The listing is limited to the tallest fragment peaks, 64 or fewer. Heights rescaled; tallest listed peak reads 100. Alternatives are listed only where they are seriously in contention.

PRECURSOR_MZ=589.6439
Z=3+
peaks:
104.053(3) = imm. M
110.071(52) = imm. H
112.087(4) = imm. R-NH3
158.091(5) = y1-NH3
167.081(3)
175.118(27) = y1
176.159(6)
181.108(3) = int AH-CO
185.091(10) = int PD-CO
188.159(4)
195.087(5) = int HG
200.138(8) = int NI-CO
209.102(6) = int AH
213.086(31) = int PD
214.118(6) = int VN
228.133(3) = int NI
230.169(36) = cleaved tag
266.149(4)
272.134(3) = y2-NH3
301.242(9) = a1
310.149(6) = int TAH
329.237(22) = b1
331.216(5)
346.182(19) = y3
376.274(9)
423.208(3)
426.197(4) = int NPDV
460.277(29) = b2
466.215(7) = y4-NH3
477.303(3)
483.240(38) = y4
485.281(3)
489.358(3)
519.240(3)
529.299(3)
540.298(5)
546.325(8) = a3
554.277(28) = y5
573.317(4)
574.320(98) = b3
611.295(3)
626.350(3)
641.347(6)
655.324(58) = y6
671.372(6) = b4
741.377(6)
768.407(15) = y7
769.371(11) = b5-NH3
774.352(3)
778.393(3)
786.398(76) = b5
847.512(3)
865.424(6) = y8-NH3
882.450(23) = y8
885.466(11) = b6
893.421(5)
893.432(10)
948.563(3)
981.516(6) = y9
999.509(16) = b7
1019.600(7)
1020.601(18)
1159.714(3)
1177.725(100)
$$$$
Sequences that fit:
1) [TMT6plex]-VMNPDVNITAHGNR, probability 0.99
Formula: C71[13C]4H124N23[15N]O23S
Calculated monoisotopic mass: 1765.9096 Da
Precursor error: +0.1 ppm
Explained intensity: 75%
Cleavages seen: 12 of 13
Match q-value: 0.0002
Protein: E1 ubiquitin-activating enzyme (NEMVEDRAFT_v1g129964, A7SSG6)
Observed mass: 1765.910 Da
Stretches of unproven order: G12-N13

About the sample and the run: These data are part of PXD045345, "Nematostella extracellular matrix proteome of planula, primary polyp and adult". The sample analysed here came from Nematostella vectensis. Recorded for this sample: material: decellularized mesoglea (extracellular matrix). Protease for the digest: trypsin. Acquired on Q Exactive.